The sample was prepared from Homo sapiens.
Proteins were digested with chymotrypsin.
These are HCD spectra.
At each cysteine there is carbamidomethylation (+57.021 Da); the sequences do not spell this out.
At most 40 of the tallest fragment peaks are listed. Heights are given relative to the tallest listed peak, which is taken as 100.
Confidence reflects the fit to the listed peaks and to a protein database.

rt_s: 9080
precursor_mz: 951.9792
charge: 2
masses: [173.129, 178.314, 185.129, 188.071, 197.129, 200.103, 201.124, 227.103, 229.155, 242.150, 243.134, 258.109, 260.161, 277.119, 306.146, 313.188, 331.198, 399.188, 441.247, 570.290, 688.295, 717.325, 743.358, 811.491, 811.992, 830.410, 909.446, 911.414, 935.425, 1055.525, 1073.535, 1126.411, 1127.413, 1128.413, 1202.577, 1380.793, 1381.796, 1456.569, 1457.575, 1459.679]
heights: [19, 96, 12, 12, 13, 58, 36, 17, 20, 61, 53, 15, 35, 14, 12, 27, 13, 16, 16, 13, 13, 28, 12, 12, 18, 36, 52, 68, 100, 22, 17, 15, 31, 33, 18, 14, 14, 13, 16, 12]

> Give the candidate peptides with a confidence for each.
AQIQEM(ox)IGSVEEQLAQL
Estimated confidence: 99%
Competing matches: none found

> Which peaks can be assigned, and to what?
{"b2": 200.103, "y2-18": 242.150, "y2-17": 243.134, "y2": 260.161, "b3": 313.188, "y3": 331.198, "b4": 441.247, "b5": 570.290, "b6": 717.325, "b7": 830.410, "b10-18": 1055.525, "b10": 1073.535, "b11": 1202.577, "b13": 1459.679}

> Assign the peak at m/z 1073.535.
That peak, m/z 1073.535, is b10: the first 10 residues (AQIQEMIGSV), charge 1+.